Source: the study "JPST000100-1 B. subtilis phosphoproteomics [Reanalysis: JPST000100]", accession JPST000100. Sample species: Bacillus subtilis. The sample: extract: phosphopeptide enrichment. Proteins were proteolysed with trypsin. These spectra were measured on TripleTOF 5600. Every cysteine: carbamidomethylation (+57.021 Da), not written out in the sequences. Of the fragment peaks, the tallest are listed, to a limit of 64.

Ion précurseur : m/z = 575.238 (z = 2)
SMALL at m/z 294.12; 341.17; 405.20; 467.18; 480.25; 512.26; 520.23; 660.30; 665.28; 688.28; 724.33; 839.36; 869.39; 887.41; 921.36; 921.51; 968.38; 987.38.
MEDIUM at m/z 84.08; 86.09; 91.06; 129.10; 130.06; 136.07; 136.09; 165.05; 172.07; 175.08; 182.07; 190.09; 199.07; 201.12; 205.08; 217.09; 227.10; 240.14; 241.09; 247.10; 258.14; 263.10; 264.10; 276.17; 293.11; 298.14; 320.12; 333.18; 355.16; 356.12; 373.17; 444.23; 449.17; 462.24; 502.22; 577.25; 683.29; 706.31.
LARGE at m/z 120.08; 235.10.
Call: DFGFKEDEY
Conf.: 0.98
Other candidates: nothing close
Chemical formula: C53H68N10O19; Monoisotopic mass: 1148.4662 Da; Intensity explained: 28%; Bond coverage: 4 of 8; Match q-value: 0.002; From protein: GTPase Era (era, P42182); Position in protein: 293-301; Taxon: Bacillus subtilis
Ions assigned: 120.08 F immonium | 235.10 a2 | 293.11 y2-H2O | 320.12 b3 | 462.24 internal GFKE | 502.22 internal KEDE | 665.28 y5-H2O | 683.29 y5 | 706.31 b6-H2O | 724.33 b6 | 839.36 b7